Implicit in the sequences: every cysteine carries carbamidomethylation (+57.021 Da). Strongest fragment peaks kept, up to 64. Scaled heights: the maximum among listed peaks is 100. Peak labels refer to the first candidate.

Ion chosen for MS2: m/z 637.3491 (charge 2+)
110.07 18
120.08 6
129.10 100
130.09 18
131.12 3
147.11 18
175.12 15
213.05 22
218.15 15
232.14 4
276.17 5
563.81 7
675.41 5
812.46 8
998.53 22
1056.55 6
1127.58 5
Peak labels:
- y(1), 147.11
- y(2), 218.15
- y(7), 675.41
- y(8), 812.46
- y(10), 998.53
- y(11)²⁺, 563.81
- b(2), 276.17
- b(10), 1056.55
- b(11), 1127.58
- y(1)-H2O, 129.10
- y(1)-NH3, 130.09
- Imm-H, 110.07
- Imm-F, 120.08
Plausible peptides:
1) FKGEHSLTGVAK | 99%
Modifications: none | Formula: C57H92N16O17 | Calculated mass: 1272.6826 Da | Error: +0.8 ppm | Bonds covered: 6 of 11 | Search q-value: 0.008 | Measured neutral mass: 1272.684 Da

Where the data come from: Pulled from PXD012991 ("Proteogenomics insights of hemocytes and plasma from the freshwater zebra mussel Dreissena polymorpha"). The sample analysed here came from Dreissena polymorpha. Proteins were proteolysed with trypsin. MS used: Q Exactive.